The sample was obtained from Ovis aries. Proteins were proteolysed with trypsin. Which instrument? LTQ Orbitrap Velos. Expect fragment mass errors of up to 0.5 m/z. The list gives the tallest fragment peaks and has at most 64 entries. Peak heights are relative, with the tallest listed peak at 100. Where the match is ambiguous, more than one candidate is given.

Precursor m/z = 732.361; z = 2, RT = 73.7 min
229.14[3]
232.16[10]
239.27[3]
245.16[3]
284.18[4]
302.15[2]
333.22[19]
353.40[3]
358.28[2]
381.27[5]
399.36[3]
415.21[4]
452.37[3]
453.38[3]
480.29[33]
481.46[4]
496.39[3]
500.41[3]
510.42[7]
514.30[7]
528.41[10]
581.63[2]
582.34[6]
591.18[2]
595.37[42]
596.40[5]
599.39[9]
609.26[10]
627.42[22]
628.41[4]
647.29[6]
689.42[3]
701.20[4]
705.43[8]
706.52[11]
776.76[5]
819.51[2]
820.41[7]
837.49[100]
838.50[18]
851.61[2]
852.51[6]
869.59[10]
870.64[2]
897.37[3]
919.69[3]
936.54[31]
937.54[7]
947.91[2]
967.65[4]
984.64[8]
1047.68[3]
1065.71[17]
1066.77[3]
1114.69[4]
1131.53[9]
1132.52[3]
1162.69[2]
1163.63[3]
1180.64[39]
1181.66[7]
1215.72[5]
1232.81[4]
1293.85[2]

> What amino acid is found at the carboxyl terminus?
The residue is arginine (R).

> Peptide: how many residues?
The peptide is 13 residues long.

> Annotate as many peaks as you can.
232.16 -> y2, 284.18 -> b3, 333.22 -> y3, 381.27 -> b4-18, 399.36 -> b4, 480.29 -> y4, 481.46 -> y4 13C, 500.41 -> a5, 510.42 -> b5-18, 528.41 -> b5, 595.37 -> y5, 596.40 -> y5 13C, 599.39 -> a6, 609.26 -> b6-18, 627.42 -> b6, 628.41 -> b6 13C, 705.43 -> y6-18, 706.52 -> y6-17, 819.51 -> y7-18, 820.41 -> y7-17, 837.49 -> y7, 838.50 -> y7 13C, 851.61 -> b8-18, 852.51 -> b8-17, 869.59 -> b8, 870.64 -> b8 13C, 936.54 -> y8, 937.54 -> y8 13C, 967.65 -> b9-17, 984.64 -> b9, 1047.68 -> y9-18, 1065.71 -> y9, 1066.77 -> y9 13C, 1114.69 -> b10-17, 1131.53 -> b10, 1132.52 -> b10 13C, 1162.69 -> y10-18, 1163.63 -> y10-17, 1180.64 -> y10, 1181.66 -> y10 13C, 1215.72 -> b11-17, 1232.81 -> b11, 1293.85 -> y11

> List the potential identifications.
1. GLIDEVNQDFTGR - 99%

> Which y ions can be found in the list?
y2, y3, y4, y5, y7, y8, y9, y10 and y11.

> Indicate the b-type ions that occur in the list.
b3, b4, b5, b6, b8, b9, b10 and b11.

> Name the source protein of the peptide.
Fibrinogen alpha chain (JEQ12_007053, A0A835ZZ97), residues 101 to 113; number of other genes with the same peptide: 1.